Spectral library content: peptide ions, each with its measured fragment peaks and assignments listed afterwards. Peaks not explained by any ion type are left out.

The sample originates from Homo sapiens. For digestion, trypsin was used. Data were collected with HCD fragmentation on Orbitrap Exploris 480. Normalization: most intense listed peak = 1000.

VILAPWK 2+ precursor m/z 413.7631
129.102[110] (y1-18)
130.086[100] (y1-17)
147.113[157] (y1)
159.092[38] (immonium W)
185.165[972] (a2)
213.160[366] (b2)
282.181[45] (internal LAP)
326.244[50] (b3)
333.192[87] (y2)
430.245[829] (y3)
501.282[265] (y4)
614.366[1000] (y5)
727.449[177] (y6)
Match probability: 99%

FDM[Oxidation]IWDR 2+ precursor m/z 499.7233
120.081[1000] (immonium F)
159.092[334] (immonium W)
175.119[384] (y1)
235.108[234] (a2)
263.103[270] (b2)
286.155[105] (y4-18^2+)
290.146[142] (y2)
336.677[74] (y5-64^2+)
346.140[53] (b3-64)
368.676[67] (y5^2+)
410.138[233] (b3)
426.190[74] (y6^2+)
459.198[63] (y3-17)
467.724[322] (precursor-64^2+)
476.225[590] (y3)
589.309[449] (y4)
672.347[218] (y5-64)
736.344[301] (y5)
787.372[212] (y6-64)
851.371[449] (y6)
Match probability: 99%

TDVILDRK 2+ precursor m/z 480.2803
129.102[108] (y1-18)
130.086[107] (y1-17)
147.113[173] (y1)
185.165[269] (internal VI-28)
189.087[209] (a2)
213.160[134] (internal VI)
217.082[799] (b2)
288.155[69] (a3)
298.140[34] (b3-18)
303.214[209] (y2)
316.150[553] (b3)
322.708[68] (y5^2+)
372.242[336] (y6^2+)
401.240[56] (a4)
418.241[209] (y3)
429.234[69] (b4)
429.756[131] (y7^2+)
471.274[62] (precursor-18^2+)
531.325[947] (y4)
626.398[37] (y5-18)
644.409[1000] (y5)
743.477[436] (y6)
858.504[105] (y7)
Match probability: 99%

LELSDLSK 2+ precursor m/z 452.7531
129.102[149] (y1-18)
130.086[58] (y1-17)
147.113[195] (y1)
215.139[788] (a2)
234.145[166] (y2)
243.134[508] (b2)
298.140[64] (internal LSD-18)
316.150[109] (internal LSD)
347.228[113] (y3)
462.256[55] (y4)
549.288[270] (y5)
662.372[1000] (y6)
773.406[82] (y7-18)
791.414[468] (y7)
Match probability: 99%